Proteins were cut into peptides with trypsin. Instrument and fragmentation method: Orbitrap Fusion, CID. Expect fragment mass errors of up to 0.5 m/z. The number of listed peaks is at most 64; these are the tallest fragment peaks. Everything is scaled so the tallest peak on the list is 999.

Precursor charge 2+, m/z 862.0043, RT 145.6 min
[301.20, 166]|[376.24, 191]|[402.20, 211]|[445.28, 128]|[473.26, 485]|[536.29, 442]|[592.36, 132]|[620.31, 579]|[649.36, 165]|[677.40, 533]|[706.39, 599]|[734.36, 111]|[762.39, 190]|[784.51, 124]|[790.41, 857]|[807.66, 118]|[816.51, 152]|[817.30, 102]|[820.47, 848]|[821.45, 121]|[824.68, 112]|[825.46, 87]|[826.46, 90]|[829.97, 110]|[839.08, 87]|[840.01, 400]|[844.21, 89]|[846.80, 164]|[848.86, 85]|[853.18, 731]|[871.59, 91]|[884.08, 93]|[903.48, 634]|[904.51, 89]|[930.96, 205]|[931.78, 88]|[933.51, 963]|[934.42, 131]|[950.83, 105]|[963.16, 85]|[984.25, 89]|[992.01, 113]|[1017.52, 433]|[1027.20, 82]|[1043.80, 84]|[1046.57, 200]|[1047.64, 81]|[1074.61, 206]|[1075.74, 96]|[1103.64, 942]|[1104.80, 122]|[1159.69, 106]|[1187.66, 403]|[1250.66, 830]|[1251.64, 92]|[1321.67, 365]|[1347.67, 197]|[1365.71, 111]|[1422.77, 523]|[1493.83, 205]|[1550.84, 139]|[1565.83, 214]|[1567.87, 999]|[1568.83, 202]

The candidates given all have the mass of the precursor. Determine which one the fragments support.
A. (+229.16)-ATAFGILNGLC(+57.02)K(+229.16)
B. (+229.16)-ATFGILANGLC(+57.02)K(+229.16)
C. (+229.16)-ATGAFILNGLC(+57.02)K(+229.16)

A, which is (+229.16)-ATAFGILNGLC(+57.02)K(+229.16). Number of matched b and y ions: 22 for A, 14 for B and 18 for C.

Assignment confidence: 0.99
Fragment annotation: 933.51 [y6+], 1103.64 [y8+], 790.41 [b6+], 820.47 [y5+], 1250.66 [y9+], 853.18 [precursor-H2O++], 903.48 [b7+], 706.39 [y4+], 620.31 [b4+], 677.40 [b5+], 1422.77 [y11+], 473.26 [b3+], 536.29 [y2+], 1017.52 [b8+], 1187.66 [b10+], 1321.67 [y10+], 402.20 [b2+], 1074.61 [b9+], 1046.57 [y7+], 1347.67 [b11+], 376.24 [y1+], 762.39 [a6+], 301.20 [b1+], 649.36 [y3+], 592.36 [a4+], 934.42 [y6+ 13C], 445.28 [a3+], 1104.80 [y8+ 13C], 821.45 [y5+ 13C], 1159.69 [a10+], 1075.74 [b9+ 13C], 1251.64 [y9+ 13C], 904.51 [b7+ 13C], 1047.64 [y7+ 13C]